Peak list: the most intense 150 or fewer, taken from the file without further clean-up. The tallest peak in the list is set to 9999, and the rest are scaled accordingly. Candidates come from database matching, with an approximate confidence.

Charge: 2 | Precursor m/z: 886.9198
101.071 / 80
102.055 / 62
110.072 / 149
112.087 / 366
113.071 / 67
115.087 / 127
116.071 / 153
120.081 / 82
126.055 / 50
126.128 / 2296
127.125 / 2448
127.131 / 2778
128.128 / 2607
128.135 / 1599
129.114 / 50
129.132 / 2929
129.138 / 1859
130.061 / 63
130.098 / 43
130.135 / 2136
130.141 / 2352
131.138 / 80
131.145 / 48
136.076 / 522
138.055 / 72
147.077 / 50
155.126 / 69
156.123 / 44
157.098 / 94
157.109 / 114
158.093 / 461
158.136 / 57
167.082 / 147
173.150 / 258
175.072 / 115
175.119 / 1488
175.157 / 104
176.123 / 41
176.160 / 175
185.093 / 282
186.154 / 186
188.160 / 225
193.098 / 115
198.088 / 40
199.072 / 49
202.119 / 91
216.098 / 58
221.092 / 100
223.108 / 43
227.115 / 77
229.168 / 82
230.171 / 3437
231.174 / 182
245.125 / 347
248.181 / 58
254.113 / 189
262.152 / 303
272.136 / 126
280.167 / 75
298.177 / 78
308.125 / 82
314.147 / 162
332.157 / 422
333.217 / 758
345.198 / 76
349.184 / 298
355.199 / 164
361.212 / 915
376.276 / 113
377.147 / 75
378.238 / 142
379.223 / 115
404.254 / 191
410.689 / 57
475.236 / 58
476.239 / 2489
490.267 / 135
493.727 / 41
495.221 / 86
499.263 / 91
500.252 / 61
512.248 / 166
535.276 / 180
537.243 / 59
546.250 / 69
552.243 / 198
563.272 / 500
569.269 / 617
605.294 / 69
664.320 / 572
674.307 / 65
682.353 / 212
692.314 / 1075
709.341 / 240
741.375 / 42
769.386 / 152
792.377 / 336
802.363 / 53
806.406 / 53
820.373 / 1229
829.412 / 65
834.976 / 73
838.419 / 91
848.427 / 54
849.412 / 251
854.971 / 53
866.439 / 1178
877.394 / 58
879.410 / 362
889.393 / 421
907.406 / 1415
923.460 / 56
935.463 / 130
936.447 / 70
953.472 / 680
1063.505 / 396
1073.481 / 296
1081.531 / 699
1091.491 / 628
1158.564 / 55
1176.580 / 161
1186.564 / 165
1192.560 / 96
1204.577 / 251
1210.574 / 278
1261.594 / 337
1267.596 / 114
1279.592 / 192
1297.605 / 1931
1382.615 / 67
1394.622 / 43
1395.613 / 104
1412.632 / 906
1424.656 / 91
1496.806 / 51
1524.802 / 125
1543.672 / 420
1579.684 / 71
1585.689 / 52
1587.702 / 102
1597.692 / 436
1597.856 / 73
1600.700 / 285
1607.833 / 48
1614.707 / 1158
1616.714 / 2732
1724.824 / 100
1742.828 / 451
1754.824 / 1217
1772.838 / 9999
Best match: [+229.1629]-MDSEQSPSIGYSSR
Estimated confidence: firm
PTMs: a TMT 6/10/11-plex tag on the N-terminus
Mass error: +0.0 ppm
Share of listed intensity explained: 83%
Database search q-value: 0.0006
Species: Homo sapiens
Neutral mass: 1771.825 Da
Annotation: {"101.071": "immonium Q", "102.055": "immonium E", "112.087": "immonium R-NH3", "126.128": "reporter", "127.125": "reporter", "127.131": "reporter", "128.128": "reporter", "128.135": "reporter", "129.114": "immonium R", "129.132": "reporter", "129.138": "reporter", "130.135": "reporter", "130.141": "reporter", "131.138": "reporter", "131.145": "reporter", "136.076": "immonium Y", "147.077": "internal-SS-CO", "157.098": "internal-SP-CO", "157.109": "y1-H2O", "158.093": "y1-NH3", "167.082": "internal-SP-H2O", "175.072": "internal-SS", "175.119": "y1", "176.123": "y1 isotope", "185.093": "internal-SP", "193.098": "internal-GY-CO", "198.088": "internal-QS-H2O", "216.098": "internal-QS", "221.092": "internal-GY", "230.171": "intact tag", "231.174": "intact tag isotope", "245.125": "y2-NH3", "262.152": "y2", "280.167": "internal-PSI-H2O", "298.177": "internal-PSI", "308.125": "internal-GYS", "332.157": "y3-NH3", "333.217": "a1", "349.184": "y3", "355.199": "internal-PSIG", "361.212": "b1", "476.239": "b2", "495.221": "y4-NH3", "512.248": "y4", "535.276": "a3", "552.243": "y5-NH3", "563.272": "b3", "569.269": "y5", "605.294": "internal-PSIGYS", "664.320": "a4", "674.307": "b4-H2O", "682.353": "y6", "692.314": "b4", "769.386": "y7", "792.377": "a5", "802.363": "b5-H2O", "820.373": "b5", "848.427": "y8-H2O", "849.412": "y8-NH3", "866.439": "y8", "879.410": "a6", "889.393": "b6-H2O", "907.406": "b6", "935.463": "y9-H2O", "936.447": "y9-NH3", "953.472": "y9", "1073.481": "b8-H2O", "1081.531": "y10", "1091.491": "b8", "1176.580": "a9", "1186.564": "b9-H2O", "1192.560": "y11-H2O", "1204.577": "b9", "1210.574": "y11", "1261.594": "b10", "1279.592": "y12-H2O", "1297.605": "y12", "1394.622": "y13-H2O", "1395.613": "y13-NH3", "1412.632": "y13", "1424.656": "b11", "1772.838": "p"}

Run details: Sample organism: Homo sapiens. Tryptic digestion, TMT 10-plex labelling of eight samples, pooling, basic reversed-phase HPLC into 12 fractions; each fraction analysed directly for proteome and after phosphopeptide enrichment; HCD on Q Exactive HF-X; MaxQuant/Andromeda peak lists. The sample: strain: iPSC line with NKX2-1 GFP and SFTPC tdTomato reporters; material: iPSC-derived alveolar epithelial type 2 cells; genotype: doxycycline-inducible KRAS G12D in AAVS1; extract: whole proteome; tmt mix: doxycycline vs vehicle. The sample was digested using trypsin. The instrument used was Q Exactive HF-X. Fragments with a clear isotope pattern were recalculated as singly charged ions.